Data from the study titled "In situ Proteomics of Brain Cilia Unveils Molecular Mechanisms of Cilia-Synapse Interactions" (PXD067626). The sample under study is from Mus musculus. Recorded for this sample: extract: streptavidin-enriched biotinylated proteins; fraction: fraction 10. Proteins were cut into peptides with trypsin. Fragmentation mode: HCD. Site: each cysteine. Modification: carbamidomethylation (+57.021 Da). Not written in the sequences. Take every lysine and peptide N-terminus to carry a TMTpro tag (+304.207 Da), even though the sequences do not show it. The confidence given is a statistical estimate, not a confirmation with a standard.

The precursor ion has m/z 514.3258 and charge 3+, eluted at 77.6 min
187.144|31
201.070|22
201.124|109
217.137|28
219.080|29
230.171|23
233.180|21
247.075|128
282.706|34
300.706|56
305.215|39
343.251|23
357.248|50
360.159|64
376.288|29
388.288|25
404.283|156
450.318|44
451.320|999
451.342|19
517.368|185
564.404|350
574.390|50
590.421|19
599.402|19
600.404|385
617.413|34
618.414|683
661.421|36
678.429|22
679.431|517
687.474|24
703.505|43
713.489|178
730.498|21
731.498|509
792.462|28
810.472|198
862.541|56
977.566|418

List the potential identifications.
VLTIMDIK (99%)

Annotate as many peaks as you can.
internal MD-CO at 219.080, internal MD at 247.075, y2++ at 282.706, cleaved tag at 305.215, internal IMD at 360.159, a1+ at 376.288, b1+ at 404.283, y1+ at 451.320, b2+ at 517.368, y2+ at 564.404, a3+ at 590.421, b3-H2O+ at 600.404, b3+ at 618.414, y3-H2O+ at 661.421, y3+ at 679.431, a4+ at 703.505, b4-H2O+ at 713.489, b4+ at 731.498, y4-H2O+ at 792.462, y4+ at 810.472, b5+ at 862.541, b6+ at 977.566

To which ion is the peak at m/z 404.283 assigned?
m/z 404.283 is assigned as b1+, that is, the first residue (V), charge 1+.

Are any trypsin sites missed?
Zero missed sites.

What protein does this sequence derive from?
AP-1 complex subunit gamma-1 (Ap1g1, P22892), residues 293 to 300.

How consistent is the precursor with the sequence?
0.0 ppm, based on a calculated m/z of 514.3258.